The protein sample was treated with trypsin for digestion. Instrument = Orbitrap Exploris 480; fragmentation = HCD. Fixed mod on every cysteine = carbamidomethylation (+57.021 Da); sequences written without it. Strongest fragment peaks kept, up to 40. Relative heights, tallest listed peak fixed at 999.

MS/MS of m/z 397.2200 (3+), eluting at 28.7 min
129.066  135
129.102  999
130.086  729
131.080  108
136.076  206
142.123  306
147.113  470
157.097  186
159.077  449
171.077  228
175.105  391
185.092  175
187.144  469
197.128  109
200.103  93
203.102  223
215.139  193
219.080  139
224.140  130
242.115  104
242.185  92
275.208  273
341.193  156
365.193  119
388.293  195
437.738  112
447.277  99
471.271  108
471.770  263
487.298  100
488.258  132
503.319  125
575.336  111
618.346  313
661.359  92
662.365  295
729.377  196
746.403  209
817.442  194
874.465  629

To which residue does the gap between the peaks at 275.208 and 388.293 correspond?
Observed 113.085, residue mass 113.084, matched to leucine or isoleucine (L/I).

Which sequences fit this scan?
#1 ITTGAQDDLKK	99%

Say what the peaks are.
  129.066 GA internal
  129.102 y1-H2O
  130.086 y1-NH3
  131.080 TG-CO internal
  147.113 y1
  159.077 TG internal
  185.092 TT-H2O internal
  187.144 a2
  197.128 b2-H2O
  200.103 AQ internal
  203.102 TT internal
  215.139 b2
  242.185 LK internal
  275.208 y2
  365.193 y6-NH3(2+)
  388.293 y3
  437.738 y8(2+)
  488.258 y9(2+)
  503.319 y4
  618.346 y5
  729.377 y6-NH3
  746.403 y6
  817.442 y7
  874.465 y8

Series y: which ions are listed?
y1, y2, y3, y4, y5, y6, y7, y8 and y9.

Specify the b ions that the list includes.
b2.

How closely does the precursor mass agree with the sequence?
We calculate m/z 397.2189, so the error is +2.6 ppm.